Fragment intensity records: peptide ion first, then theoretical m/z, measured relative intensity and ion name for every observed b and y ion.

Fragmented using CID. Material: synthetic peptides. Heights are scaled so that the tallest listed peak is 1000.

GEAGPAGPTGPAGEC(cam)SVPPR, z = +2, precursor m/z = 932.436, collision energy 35
1) 315.130 | 10 (b4)
2) 369.224 | 730 (y3)
3) 412.183 | 10 (b5)
4) 468.293 | 30 (y4)
5) 483.220 | 60 (b6)
6) 540.241 | 90 (b7)
7) 555.325 | 70 (y5)
8) 614.293 | 20 (y12(2+))
9) 662.819 | 20 (y13(2+))
10) 691.330 | 50 (y14(2+))
11) 715.356 | 80 (y6)
12) 738.342 | 70 (b9)
13) 775.375 | 750 (y16(2+))
14) 795.363 | 110 (b10)
15) 803.886 | 430 (y17(2+))
16) 839.404 | 260 (y18(2+))
17) 844.398 | 30 (y7)
18) 892.416 | 120 (b11)
19) 901.420 | 300 (y8)
20) 903.926 | 30 (y19(2+))
21) 963.453 | 20 (b12)
22) 1020.474 | 20 (b13)
23) 1069.510 | 200 (y10)
24) 1126.531 | 240 (y11)
25) 1149.517 | 80 (b14)
26) 1227.579 | 40 (y12)
27) 1309.548 | 60 (b15)
28) 1324.631 | 390 (y13)
29) 1381.653 | 270 (y14)
30) 1452.690 | 30 (y15)
31) 1495.648 | 1000 (b17)
32) 1549.743 | 30 (y16)
33) 1592.701 | 30 (b18)

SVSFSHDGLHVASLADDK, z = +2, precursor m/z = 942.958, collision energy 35
1) 377.167 | 80 (y3)
2) 448.204 | 170 (y4)
3) 534.788 | 30 (y10(2+))
4) 561.288 | 100 (y5)
5) 583.783 | 30 (b11(2+))
6) 619.302 | 50 (b12(2+))
7) 620.812 | 10 (y12(2+))
8) 645.299 | 80 (b6)
9) 648.320 | 250 (y6)
10) 662.818 | 110 (b13(2+))
11) 689.341 | 140 (y13(2+))
12) 719.357 | 620 (y7)
13) 732.857 | 180 (y14(2+))
14) 754.878 | 90 (b15(2+))
15) 760.326 | 550 (b7)
16) 806.392 | 180 (y15(2+))
17) 812.392 | 370 (b16(2+))
18) 817.348 | 120 (b8)
19) 818.425 | 330 (y8)
20) 849.908 | 510 (y16(2+))
21) 869.905 | 1000 (b17(2+))
22) 899.442 | 30 (y17(2+))
23) 930.432 | 230 (b9)
24) 955.484 | 260 (y9)
25) 1067.490 | 290 (b10)
26) 1068.568 | 200 (y10)
27) 1125.590 | 670 (y11)
28) 1166.559 | 480 (b11)
29) 1237.596 | 310 (b12)
30) 1240.617 | 290 (y12)
31) 1324.628 | 60 (b13)
32) 1377.676 | 160 (y13)
33) 1437.712 | 180 (b14)
34) 1464.708 | 120 (y14)
35) 1508.749 | 130 (b15)
36) 1611.776 | 20 (y15)
37) 1623.776 | 280 (b16)
38) 1698.808 | 20 (y16)
39) 1738.803 | 40 (b17)

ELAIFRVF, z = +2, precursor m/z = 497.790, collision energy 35
1) 166.086 | 130 (y1)
2) 243.134 | 90 (b2)
3) 265.155 | 40 (y2)
4) 314.171 | 210 (b3)
5) 341.208 | 30 (y5(2+))
6) 376.726 | 50 (y6(2+))
7) 415.250 | 80 (b7(2+))
8) 421.256 | 230 (y3)
9) 427.255 | 150 (b4)
10) 433.268 | 20 (y7(2+))
11) 568.324 | 1000 (y4)
12) 574.324 | 20 (b5)
13) 681.408 | 150 (y5)
14) 730.425 | 40 (b6)
15) 752.445 | 170 (y6)
16) 829.493 | 120 (b7)

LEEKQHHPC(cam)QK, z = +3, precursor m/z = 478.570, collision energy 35
1) 147.113 | 15 (y1)
2) 243.134 | 197 (b2)
3) 250.639 | 15 (b4(2+))
4) 266.631 | 76 (y4(2+))
5) 275.171 | 61 (y2)
6) 314.669 | 45 (b5(2+))
7) 335.160 | 151 (y5(2+))
8) 372.177 | 45 (b3)
9) 383.198 | 212 (b6(2+))
10) 403.690 | 182 (y6(2+))
11) 435.202 | 288 (y3)
12) 451.728 | 576 (b7(2+))
13) 467.719 | 106 (y7(2+))
14) 500.271 | 61 (b4)
15) 531.767 | 136 (y8(2+))
16) 532.255 | 788 (y4)
17) 580.269 | 151 (b9(2+))
18) 596.288 | 1000 (y9(2+))
19) 628.330 | 61 (b5)
20) 644.299 | 242 (b10(2+))
21) 660.809 | 227 (y10(2+))
22) 669.314 | 91 (y5)
23) 765.389 | 45 (b6)
24) 806.373 | 30 (y6)
25) 902.448 | 45 (b7)